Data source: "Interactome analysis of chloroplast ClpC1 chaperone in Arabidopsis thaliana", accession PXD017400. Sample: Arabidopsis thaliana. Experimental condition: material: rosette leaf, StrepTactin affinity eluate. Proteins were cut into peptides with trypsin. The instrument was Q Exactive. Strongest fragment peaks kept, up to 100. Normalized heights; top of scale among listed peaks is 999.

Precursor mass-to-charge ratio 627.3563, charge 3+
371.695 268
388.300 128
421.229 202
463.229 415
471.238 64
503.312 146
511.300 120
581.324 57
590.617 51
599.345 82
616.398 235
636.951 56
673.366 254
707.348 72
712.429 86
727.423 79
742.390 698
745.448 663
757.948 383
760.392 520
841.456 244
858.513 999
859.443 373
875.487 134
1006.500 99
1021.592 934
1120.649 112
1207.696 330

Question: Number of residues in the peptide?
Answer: A total of 16 residues.

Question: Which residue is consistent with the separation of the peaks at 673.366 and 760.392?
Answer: A residue mass of 87.032, that of serine (S), matches the observed gap of 87.026.

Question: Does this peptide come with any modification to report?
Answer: Negative.

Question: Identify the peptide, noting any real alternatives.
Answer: HVEPPLSVYLELDKLK
Certainty: 99%
Lower-ranked matches: -

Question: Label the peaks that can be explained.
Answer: {"b7-H2O²⁺": 371.695, "b8-H2O²⁺": 421.229, "b4": 463.229, "y4": 503.312, "y8²⁺": 511.300, "y5": 616.398, "b6": 673.366, "y6-H2O": 727.423, "b7-H2O": 742.390, "y6": 745.448, "y13²⁺": 757.948, "b7": 760.392, "b8-H2O": 841.456, "y7": 858.513, "y8": 1021.592, "y9": 1120.649, "y10": 1207.696}

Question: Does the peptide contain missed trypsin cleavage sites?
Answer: The number of missed sites is 1: after K14.

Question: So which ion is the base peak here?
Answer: The identity of the m/z 858.513 peak is y7: the last 7 residues (LELDKLK), charge 1+.